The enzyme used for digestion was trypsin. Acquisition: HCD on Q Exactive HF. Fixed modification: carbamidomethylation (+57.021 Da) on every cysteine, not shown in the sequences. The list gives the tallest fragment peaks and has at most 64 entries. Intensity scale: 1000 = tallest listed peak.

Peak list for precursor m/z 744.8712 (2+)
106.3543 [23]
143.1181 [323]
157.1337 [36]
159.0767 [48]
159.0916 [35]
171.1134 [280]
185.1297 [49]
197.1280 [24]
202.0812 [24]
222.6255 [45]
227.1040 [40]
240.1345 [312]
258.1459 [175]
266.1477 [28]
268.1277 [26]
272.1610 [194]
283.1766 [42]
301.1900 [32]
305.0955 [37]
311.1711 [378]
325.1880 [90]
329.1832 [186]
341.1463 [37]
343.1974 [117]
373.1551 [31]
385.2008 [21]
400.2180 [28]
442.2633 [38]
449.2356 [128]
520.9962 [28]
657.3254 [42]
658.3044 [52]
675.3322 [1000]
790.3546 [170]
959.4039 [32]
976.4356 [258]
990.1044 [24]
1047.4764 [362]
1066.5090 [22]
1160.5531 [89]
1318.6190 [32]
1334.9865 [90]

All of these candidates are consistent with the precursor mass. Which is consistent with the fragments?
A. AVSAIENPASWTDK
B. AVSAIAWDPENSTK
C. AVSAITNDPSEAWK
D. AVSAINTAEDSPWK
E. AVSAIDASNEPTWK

Option B, AVSAIAWDPENSTK. Matched ions (b and y): 7 for A, 11 for B, 7 for C, 7 for D and 7 for E.

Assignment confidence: 0.99
Marked peaks: {"449.2356": "y4", "675.3322": "y6", "790.3546": "y7", "976.4356": "y8", "1047.4764": "y9", "1160.5531": "y10", "1318.6190": "y12", "171.1134": "b2", "258.1459": "b3", "329.1832": "b4", "442.2633": "b5", "657.3254": "y6-H2O", "658.3044": "y6-NH3", "959.4039": "y8-NH3", "240.1345": "b3-H2O", "311.1711": "b4-H2O", "143.1181": "a2", "157.1337": "AI-CO internal", "159.0767": "SA internal", "185.1297": "AI internal", "202.0812": "NS internal", "227.1040": "PE internal", "272.1610": "SAI internal", "341.1463": "PEN internal", "343.1974": "SAIA internal", "159.0916": "imm(W)"}